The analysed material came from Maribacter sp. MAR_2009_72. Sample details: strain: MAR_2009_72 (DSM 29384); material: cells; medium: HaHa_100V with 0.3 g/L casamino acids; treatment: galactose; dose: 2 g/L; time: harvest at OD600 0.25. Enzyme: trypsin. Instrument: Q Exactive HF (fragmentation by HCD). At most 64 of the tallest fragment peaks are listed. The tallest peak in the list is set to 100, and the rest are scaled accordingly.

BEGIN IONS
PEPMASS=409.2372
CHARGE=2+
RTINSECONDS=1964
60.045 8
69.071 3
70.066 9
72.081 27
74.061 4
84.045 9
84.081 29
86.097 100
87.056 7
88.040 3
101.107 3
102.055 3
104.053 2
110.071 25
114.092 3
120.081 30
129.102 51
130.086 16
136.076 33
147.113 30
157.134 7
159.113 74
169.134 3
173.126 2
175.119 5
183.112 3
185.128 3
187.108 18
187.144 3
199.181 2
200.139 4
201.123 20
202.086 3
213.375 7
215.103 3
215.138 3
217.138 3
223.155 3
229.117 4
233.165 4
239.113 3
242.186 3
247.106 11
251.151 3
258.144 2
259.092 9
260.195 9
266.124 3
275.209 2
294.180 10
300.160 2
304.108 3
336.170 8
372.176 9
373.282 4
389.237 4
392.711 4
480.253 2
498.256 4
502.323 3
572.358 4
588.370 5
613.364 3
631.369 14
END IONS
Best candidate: SVEEIIK
Confidence: probable, 95%
PTMs: none
Calculated mass: 816.4593 Da
Intensity explained: 64%
Cleavages seen: 5 of 6
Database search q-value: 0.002
Peak identities:
60.05,a1
72.08,imm. V
84.05,imm. E-H2O
84.08,imm. K-NH3
86.10,imm. L/I
101.11,imm. K
102.06,imm. E
129.10,y1-H2O
130.09,y1-NH3
147.11,y1
159.11,a2
187.11,b2
201.12,int(VE-CO)
229.12,int(VE)
242.19,y2-H2O
259.09,int(EE)
260.20,y2
372.18,int(EEI)
373.28,y3
502.32,y4
631.37,y5